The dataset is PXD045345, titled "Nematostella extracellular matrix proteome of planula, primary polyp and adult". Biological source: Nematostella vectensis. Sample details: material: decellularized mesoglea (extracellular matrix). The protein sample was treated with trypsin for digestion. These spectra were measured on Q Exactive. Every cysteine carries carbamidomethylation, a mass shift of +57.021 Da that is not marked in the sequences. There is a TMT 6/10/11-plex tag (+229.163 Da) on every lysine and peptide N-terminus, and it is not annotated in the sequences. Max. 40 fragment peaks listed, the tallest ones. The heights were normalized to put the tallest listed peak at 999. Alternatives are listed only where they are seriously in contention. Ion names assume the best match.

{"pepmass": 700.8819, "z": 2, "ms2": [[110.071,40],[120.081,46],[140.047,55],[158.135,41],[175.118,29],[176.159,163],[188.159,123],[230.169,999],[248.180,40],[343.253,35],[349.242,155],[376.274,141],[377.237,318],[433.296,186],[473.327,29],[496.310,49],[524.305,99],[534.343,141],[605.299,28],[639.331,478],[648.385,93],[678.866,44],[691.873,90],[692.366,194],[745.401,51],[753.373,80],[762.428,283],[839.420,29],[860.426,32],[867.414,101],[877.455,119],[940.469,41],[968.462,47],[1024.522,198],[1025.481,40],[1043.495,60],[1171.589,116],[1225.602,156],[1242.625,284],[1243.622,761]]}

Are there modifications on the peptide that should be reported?
Nope.

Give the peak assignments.
y1 at 376.274; y2 at 433.296; y3 at 534.343; y4 at 648.385; y5 at 762.428; y6 at 877.455; y7 at 1024.522; b1 at 377.237; b2 at 524.305; b3 at 639.331; b4 at 753.373; b5 at 867.414; b6 at 968.462; b7 at 1025.481; y5-NH3 at 745.401; y6-NH3 at 860.426; a1 at 349.242; a2 at 496.310; a5 at 839.420; a6 at 940.469; prec-H2O++ at 691.873; prec-NH3++ at 692.366; imm(F) at 120.081; cleaved tag at 230.169

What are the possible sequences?
FFDNNTGK (0.99)

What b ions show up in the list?
b1, b2, b3, b4, b5, b6 and b7.

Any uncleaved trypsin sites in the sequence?
Count: 0.

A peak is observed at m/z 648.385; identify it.
That's y4 at m/z 648.385, in other words the last 4 residues (NTGK), charge 1+.